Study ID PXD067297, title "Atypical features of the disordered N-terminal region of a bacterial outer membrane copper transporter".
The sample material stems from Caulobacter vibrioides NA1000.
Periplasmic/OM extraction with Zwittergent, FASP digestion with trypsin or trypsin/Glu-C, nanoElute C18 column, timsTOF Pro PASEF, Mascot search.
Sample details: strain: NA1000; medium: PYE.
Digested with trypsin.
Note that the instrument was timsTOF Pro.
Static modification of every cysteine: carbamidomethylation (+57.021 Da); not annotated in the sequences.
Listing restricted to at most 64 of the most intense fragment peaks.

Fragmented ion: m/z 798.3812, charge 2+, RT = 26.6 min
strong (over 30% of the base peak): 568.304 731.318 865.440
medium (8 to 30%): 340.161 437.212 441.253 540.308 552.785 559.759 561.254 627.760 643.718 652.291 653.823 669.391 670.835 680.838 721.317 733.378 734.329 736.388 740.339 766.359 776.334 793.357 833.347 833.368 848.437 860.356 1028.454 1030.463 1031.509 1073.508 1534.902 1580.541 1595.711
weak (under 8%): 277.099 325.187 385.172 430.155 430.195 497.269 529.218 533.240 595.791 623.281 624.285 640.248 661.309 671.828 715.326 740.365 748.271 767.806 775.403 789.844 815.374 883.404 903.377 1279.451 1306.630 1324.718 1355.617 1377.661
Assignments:
y8	731.318
y9 +E	860.356
y11 +PA	1028.454
b6	497.269
b7 +A	568.304
b9 +PA	736.388
b10 +E	865.440
b15	1306.630
b16 +A	1377.661
Proposed sequence: GALPTGAPAEPAADSAAE [probable]
Chemical formula: C67H106N18O27 | Calculated mass: 1594.7475 Da | Precursor mass error: +0.2 ppm | Explained intensity: 34% | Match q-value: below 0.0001 | Protein match: Glycine--tRNA ligase beta subunit (glyS, A0A0H3C804) | Location: 598-615 | Taxon: Caulobacter vibrioides | Neutral mass: 1594.748 Da | Cleavage: one end was not made by the enzyme | Residues the ladder does not order: G1-G6, P8-A9, P11-S15, A17-E18